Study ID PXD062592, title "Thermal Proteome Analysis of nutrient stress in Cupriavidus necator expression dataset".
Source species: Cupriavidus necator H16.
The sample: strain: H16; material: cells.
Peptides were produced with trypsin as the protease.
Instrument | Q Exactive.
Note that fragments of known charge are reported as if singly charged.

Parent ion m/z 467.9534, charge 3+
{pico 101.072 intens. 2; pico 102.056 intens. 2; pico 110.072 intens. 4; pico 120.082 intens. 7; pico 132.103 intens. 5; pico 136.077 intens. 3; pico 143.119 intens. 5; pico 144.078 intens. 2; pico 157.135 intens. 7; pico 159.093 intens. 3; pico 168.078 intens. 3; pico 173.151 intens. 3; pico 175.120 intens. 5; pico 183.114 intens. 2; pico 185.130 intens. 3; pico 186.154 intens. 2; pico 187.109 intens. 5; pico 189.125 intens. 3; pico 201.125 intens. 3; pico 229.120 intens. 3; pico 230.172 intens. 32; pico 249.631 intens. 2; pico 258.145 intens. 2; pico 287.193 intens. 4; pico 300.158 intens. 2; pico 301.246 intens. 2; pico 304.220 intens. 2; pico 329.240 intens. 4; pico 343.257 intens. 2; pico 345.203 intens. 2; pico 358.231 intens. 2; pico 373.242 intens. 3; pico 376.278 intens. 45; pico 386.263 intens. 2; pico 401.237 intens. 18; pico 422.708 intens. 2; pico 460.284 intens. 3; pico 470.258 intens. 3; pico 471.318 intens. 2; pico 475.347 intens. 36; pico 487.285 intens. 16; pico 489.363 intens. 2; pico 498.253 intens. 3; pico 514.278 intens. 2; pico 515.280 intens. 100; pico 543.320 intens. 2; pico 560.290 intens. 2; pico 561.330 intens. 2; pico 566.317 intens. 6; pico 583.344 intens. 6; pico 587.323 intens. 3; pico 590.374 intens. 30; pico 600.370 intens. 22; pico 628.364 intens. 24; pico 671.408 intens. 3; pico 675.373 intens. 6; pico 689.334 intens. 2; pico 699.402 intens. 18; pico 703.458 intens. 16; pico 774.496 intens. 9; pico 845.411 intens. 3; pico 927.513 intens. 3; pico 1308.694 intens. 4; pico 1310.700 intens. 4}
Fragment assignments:
m/z 376.278: y1
m/z 475.347: y2
m/z 590.374: y3
m/z 703.458: y4
m/z 774.496: y5
m/z 287.193: b1
m/z 401.237: b2
m/z 515.280: b3
m/z 628.364: b4
m/z 699.402: b5
m/z 927.513: b7
m/z 498.253: b3-NH3
m/z 373.242: a2
m/z 487.285: a3
m/z 600.370: a4
m/z 671.408: a5
m/z 157.135: IA-CO internal
m/z 185.130: IA internal
m/z 201.125: LD-CO internal
m/z 229.120: LD internal
m/z 300.158: ALD internal
m/z 230.172: intact tag
Matches:
  (+229.16)-GNNIALDVK(+229.16): 0.99
Mods: a TMT 6/10/11-plex tag on the N-terminus and a TMT 6/10/11-plex tag on K9 | Theoretical neutral mass: 1400.8393 Da | Error: -0.7 ppm | Intensity explained: 75% | Protein: Co-chaperonin GroES (groES, Q0KDR8) | Residues: 52-60 | Species: Cupriavidus necator | Order not fixed by the main ion series: none